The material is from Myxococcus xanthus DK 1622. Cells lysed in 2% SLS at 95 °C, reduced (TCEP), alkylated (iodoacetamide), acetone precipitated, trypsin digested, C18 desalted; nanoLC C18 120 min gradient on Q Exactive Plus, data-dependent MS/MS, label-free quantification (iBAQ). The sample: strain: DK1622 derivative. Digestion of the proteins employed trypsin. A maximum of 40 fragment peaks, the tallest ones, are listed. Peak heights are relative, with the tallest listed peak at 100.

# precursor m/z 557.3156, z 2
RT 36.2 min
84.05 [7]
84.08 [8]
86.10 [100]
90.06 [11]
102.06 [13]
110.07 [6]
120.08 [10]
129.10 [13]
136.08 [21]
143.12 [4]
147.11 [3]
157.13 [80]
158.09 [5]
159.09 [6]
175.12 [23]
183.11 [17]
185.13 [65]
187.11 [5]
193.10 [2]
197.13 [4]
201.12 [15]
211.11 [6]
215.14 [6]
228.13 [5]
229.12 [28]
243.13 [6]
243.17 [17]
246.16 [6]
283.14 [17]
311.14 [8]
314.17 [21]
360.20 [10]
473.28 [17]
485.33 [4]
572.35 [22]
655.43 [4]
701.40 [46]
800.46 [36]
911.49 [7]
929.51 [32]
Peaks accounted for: 84.05 imm(E-H2O) | 86.10 imm(L/I) | 102.06 imm(E) | 157.13 a2 | 158.09 y1-NH3 | 175.12 y1 | 185.13 b2 | 201.12 internal EV-CO | 211.11 internal EV-H2O | 215.14 internal LE-CO | 228.13 internal LN | 229.12 internal EV | 243.13 internal LE | 246.16 y2 | 314.17 b3 | 360.20 y3 | 473.28 y4 | 572.35 y5 | 701.40 y6 | 800.46 y7 | 911.49 y8-H2O | 929.51 y8
Plausible peptides:
#1 ALEVEVLNAR (firm, 99%)
Modified residues: none; Elemental formula: C48H84N14O16; Error: -2.1 ppm; Matched intensity: 78%; Protein's organism: Myxococcus xanthus; Observed mass: 1112.617 Da; Order taken from the database: A1-L2